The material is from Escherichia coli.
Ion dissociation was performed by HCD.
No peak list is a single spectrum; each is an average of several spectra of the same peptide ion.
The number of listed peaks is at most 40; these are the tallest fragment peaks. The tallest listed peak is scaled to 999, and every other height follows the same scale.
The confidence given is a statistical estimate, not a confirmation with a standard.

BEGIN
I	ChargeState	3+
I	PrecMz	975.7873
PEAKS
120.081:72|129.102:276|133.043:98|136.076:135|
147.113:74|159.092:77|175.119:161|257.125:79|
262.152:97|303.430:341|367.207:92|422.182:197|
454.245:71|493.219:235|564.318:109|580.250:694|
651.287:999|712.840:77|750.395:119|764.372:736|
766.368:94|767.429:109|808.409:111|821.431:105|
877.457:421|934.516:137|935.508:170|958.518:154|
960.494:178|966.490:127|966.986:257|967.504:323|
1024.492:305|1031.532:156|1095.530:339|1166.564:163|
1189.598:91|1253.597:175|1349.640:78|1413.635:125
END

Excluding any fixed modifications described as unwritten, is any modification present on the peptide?
Yes, it carries carbamidomethylation on C9, carbamidomethylation on C14, oxidation on M18 and carbamidomethylation on C24.

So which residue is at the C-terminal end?
Residue: arginine (R).

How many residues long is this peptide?
The peptide is 26 residues long.

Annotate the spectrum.
y1 +R 175.119
y2 +S 262.152
y3 +C[Carbamidomethyl] 422.182
y4 +A 493.219
y5 +S 580.250
y6 +A 651.287
y7 +L 764.372
y8 +L 877.457
y9 +M[Oxidation] 1024.492
y10 +A 1095.530
y11 +A 1166.564
y12 +S 1253.597
y13 +C[Carbamidomethyl] 1413.635
b2 +QQ 257.125
y9-CH4SO 960.494
y10-CH4SO 1031.532
y12-CH4SO 1189.598
y13-CH4SO 1349.640
b3-H2O 367.207
b5-NH3 564.318
b6-NH3 750.395
b7-NH3 821.431
b8-NH3 934.516
b12-NH3^2 712.840
internal PVWA 454.245
immonium C(cam) 133.043
immonium W 159.092

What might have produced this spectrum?
QQKPVWALC[Carbamidomethyl]NDTAC[Carbamidomethyl]SAAM[Oxidation]LLASAC[Carbamidomethyl]SR, probability 99%

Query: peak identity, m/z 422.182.
It is y3 at m/z 422.182: the last 3 residues (CSR), charge 1+.

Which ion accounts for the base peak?
Ion: y6. m/z: 651.287. Corresponds to the last 6 residues (ASACSR), charge 1+.